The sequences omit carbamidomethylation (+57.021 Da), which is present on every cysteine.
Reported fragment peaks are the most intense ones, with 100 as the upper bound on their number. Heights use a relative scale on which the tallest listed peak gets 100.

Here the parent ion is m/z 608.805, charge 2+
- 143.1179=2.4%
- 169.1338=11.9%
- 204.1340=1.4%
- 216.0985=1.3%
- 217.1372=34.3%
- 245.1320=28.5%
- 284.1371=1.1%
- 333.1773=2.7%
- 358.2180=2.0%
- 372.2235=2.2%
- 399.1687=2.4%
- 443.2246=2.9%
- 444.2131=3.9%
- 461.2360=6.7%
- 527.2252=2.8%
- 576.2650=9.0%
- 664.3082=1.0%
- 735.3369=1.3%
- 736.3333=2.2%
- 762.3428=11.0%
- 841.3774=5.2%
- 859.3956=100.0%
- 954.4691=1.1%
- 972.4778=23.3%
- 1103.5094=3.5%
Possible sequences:
1) IMLPWDQQ[+0.9840]GK - fairly high, 95%
Modifications: deamidation on Q8; Molecular formula: C55H85N13O16S; Theoretical neutral mass: 1215.5958 Da; Backbone bonds with an ion: 7 of 9; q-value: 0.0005; Observed mass: 1215.595 Da; Stretches of unproven order: I1-M2, G9-K10
Peak annotations: y(2) at 204.1340, y(3) at 333.1773, y(4) at 461.2360, y(5) at 576.2650, y(6) at 762.3428, y(7) at 859.3956, y(8) at 972.4778, b(2) at 245.1320, b(3) at 358.2180, y(4)-H2O at 443.2246, y(4)-NH3 at 444.2131, y(7)-H2O at 841.3774, y(8)-H2O at 954.4691, a(2) at 217.1372, int(PW) at 284.1371, int(PWD) at 399.1687, int(PWDQ) at 527.2252

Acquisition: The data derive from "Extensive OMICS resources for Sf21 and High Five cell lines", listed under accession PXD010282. Species in the dataset: Spodoptera frugiperda and Trichoplusia ni. Peptides were generated by digestion with trypsin. Charge deconvolution was applied to those fragments whose charge was readable.